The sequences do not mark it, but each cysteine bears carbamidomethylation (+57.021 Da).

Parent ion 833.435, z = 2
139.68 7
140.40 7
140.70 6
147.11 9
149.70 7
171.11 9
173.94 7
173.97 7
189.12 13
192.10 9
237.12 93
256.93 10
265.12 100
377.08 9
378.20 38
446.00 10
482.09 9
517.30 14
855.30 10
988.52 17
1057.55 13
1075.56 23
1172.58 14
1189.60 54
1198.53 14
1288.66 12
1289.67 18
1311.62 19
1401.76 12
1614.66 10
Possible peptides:
- TYLVNSGTEAIEGALK: 90%
Calculated monoisotopic mass: 1664.8621 Da
Cleavages seen: 6 of 15
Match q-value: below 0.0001
Taxon: Flavobacterium johnsoniae
Observed mass: 1664.855 Da
Stretches of unproven order: T1-Y2, S6-I11, E12-L15
Peak assignments:
- 147.11: y_1
- 237.12: a_2
- 265.12: b_2
- 378.20: b_3
- 517.30: y_5
- 1057.55: y_11-H2O
- 1075.56: y_11
- 1172.58: y_12-NH3
- 1189.60: y_12
- 1288.66: y_13
- 1289.67: y_13 13C
- 1401.76: y_14

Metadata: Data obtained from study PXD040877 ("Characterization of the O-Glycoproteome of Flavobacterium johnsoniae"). Species of origin: Flavobacterium johnsoniae UW101. The study characterises the O-glycoproteome of the gliding Bacteroidota bacterium Flavobacterium johnsoniae, identifying glycosylation sites and the major glycan structure. Cells were fractionated into membrane (cell envelope), soluble and culture fluid fractions. Each fraction was separated by SDS-PAGE into 12 bands and analysed. Recorded for this sample: strain: UW101; extract: SDS-PAGE gel bands, trypsin digest. The proteins underwent trypsin digestion. The peptides were measured on Orbitrap Fusion Lumos.